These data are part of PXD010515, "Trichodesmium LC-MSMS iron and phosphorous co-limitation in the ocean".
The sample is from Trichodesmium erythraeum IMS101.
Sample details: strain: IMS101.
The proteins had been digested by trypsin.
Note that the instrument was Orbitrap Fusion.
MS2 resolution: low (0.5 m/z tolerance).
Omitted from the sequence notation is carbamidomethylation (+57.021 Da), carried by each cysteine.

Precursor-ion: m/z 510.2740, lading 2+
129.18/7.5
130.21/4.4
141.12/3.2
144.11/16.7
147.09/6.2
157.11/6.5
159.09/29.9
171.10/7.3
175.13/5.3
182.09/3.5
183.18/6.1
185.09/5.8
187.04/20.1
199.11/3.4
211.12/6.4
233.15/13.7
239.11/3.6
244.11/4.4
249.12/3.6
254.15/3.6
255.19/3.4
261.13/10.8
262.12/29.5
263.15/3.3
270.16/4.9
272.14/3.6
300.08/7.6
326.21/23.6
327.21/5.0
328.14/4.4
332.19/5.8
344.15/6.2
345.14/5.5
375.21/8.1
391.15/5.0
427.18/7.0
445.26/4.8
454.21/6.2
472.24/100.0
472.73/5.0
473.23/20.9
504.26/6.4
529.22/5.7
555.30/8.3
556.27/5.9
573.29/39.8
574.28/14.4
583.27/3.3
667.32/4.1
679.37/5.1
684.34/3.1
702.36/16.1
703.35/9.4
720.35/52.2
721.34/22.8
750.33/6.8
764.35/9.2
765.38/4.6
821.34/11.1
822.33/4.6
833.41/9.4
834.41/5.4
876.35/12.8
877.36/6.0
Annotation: {"y1": 147.09, "a2": 159.09, "b2": 187.04, "y2-H2O": 244.11, "y2": 262.12, "a3": 272.14, "b3": 300.08, "y3": 375.21, "y4-H2O": 454.21, "y4": 472.24, "y5-H2O": 555.30, "y5": 573.29, "y5 isotope": 574.28, "y6-H2O": 702.36, "y6": 720.35, "y6 isotope": 721.34, "y7": 833.41, "y7 isotope": 834.41}
Assignment: DAIFTPLDK
Reliability: confident
Not ruled out: none close
Modified residues: none
Calculated mass: 1018.5335 Da
Precursor error: -0.1 ppm
Bonds covered: 7 of 8
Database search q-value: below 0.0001
Species: Trichodesmium erythraeum
Observed mass: 1018.533 Da
Residues whose order the peaks leave open: D1-A2